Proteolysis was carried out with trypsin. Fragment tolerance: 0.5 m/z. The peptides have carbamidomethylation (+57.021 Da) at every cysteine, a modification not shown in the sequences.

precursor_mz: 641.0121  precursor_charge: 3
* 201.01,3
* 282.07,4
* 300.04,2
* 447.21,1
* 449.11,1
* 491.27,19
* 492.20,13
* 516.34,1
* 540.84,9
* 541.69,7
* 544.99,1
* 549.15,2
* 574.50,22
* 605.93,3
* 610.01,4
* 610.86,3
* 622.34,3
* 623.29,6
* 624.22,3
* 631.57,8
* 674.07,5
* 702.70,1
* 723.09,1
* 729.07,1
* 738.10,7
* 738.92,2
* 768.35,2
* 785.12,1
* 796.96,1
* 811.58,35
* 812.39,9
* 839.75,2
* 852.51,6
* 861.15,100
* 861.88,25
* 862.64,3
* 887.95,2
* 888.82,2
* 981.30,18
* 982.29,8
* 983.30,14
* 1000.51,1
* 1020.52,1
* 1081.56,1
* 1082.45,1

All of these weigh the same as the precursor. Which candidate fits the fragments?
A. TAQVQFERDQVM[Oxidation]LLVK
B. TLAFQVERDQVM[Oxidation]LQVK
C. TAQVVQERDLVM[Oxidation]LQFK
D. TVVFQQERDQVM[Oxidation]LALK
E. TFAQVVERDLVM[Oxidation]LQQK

Best fit: D
Matched fragment ions of the b and y series: 2 for A, 3 for B, 1 for C, 11 for D and 2 for E.

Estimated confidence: 99%
Peak annotations:
mz,ion
861.15,y14^2+
811.58,y13^2+
574.50,y14^3+ or y5-NH3
738.10,y12^2+
674.07,y11^2+
282.07,b3-H2O
610.01,y10^2+
201.01,b2